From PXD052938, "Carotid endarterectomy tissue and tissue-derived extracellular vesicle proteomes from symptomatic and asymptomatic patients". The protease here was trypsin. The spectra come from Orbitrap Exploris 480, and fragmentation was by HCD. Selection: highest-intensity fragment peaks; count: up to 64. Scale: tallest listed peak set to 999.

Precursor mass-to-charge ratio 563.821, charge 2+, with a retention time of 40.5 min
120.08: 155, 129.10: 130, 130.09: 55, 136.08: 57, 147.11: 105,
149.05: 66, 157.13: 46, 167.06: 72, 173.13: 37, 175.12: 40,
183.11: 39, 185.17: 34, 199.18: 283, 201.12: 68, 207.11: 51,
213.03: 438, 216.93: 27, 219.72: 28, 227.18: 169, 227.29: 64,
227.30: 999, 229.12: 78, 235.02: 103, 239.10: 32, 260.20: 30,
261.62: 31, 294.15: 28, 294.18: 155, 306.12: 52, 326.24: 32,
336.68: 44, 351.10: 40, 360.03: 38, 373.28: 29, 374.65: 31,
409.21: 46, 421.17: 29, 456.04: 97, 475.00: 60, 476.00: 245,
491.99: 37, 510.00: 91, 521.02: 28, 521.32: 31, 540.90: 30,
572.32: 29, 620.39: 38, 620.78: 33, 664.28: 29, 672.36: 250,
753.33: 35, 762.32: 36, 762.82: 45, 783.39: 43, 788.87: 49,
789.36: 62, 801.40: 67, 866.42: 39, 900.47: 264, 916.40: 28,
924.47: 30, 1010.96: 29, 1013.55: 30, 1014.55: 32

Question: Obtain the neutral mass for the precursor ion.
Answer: 1125.627 Da, calculated as (m/z − 1.00728) × 2.

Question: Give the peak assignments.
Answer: y1 = 147.11 | y6 = 672.36 | y6²⁺ = 336.68 | y7 = 801.40 | y8 = 900.47 | y9 = 1013.55 | b2 = 227.18 | b3 = 326.24 | y1-H2O = 129.10 | y1-NH3 = 130.09 | y7-H2O = 783.39 | a2 = 199.18 | y9 13C = 1014.55

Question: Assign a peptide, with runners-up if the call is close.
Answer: LLVEPEGLEK, probability 98%

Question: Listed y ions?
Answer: y1, y6, y7, y8 and y9.